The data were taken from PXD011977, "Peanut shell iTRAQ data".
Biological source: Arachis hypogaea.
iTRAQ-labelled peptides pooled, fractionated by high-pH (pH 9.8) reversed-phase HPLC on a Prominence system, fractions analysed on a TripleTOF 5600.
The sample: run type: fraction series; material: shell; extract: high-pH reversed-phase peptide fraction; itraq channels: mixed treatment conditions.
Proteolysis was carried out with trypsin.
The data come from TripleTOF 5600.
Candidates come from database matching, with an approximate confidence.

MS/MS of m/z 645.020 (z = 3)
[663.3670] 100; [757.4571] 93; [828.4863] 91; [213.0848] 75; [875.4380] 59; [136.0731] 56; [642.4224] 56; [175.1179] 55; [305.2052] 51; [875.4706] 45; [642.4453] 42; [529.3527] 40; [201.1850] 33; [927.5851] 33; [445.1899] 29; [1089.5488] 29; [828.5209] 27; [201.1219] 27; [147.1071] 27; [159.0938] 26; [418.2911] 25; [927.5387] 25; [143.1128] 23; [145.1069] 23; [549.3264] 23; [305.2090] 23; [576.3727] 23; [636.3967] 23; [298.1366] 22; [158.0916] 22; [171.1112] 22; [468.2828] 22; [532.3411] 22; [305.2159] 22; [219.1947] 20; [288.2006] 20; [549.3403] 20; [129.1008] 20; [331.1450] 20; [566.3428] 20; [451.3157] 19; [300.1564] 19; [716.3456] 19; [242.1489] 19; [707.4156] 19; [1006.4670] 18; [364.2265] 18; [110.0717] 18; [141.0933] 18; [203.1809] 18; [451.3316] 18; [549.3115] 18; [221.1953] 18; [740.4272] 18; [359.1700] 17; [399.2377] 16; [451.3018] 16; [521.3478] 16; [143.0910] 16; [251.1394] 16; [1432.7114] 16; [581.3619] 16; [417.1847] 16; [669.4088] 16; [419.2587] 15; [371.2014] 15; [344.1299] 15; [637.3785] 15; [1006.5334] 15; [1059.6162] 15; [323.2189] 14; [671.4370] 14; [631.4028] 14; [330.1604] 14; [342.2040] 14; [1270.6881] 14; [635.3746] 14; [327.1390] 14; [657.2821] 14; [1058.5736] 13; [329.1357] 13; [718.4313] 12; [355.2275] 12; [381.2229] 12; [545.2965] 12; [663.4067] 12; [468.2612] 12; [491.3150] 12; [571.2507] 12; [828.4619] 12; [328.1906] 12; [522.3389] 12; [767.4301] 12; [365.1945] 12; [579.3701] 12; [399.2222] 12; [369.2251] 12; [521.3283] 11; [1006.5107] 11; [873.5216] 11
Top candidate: [iTRAQ8plex]-PFNPDMVADLIQLR
Assignment confidence: 0.99
Formula: C80[13C]7H141N22[15N]O24S; Theoretical neutral mass: 1932.0446 Da; Backbone bonds with an ion: 10 of 13; Protein's organism: Arachis hypogaea; Order taken from the database: P1-F2, P4-D5, I11-Q12
Peak annotations:
175.12: y1
288.20: y2
529.35: y4
642.42: y5
757.46: y6
828.49: y7
1270.69: y11
549.34: b2
663.37: b3
875.47: b5
1006.51: b6
158.09: y1-17
399.24: y3-17
740.43: y6-17
521.35: a2
635.37: a3
300.16: int(ADL)
342.20: int(DLI)
344.13: int(PDM)
359.17: int(FNP)
399.22: int(VADL)